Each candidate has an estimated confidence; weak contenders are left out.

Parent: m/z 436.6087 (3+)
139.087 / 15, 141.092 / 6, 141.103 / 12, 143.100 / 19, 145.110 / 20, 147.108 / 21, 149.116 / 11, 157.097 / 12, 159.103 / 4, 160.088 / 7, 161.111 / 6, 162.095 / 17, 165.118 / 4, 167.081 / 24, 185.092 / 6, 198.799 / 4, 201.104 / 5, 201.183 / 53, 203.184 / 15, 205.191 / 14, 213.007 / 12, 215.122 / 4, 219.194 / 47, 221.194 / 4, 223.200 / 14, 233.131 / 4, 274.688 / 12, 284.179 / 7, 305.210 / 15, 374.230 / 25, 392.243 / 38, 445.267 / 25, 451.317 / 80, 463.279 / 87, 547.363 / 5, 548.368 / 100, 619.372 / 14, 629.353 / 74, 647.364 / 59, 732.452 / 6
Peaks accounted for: {"y1+ +K[iTRAQ8plex]": 451.317, "y2+ +P": 548.368, "y2++": 274.688, "b1+ +[iTRAQ8plex]-S": 392.243, "b2+ +A": 463.279, "b4+ +PS": 647.364, "b2-H2O+": 445.267, "b4-H2O+": 629.353, "a4+": 619.372, "internal-PS-CO": 157.097, "internal-PS-H2O": 167.081, "internal-PS": 185.092, "tag ion": 305.210}
Top hit: [iTRAQ8plex]-SAPSIPK[iTRAQ8plex]
Estimated probability: 70%
Could also be: [iTRAQ8plex]-SAPSLPK[iTRAQ8plex] (prob. 30%)
The sequence fits with Ile and with Leu.

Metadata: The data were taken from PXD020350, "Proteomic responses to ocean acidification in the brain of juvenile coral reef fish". Derived from Acanthochromis polyacanthus. Conditions of this sample: material: whole brain; time: juvenile, 5 weeks old; extract: protein, tryptic peptides, SCX fractionated; mixed channels: control and elevated CO2 (short-term, long-term, inter-generational) for sensitive and tolerant parental phenotypes. Proteins were proteolysed with trypsin. Instrument used: Q Exactive HF.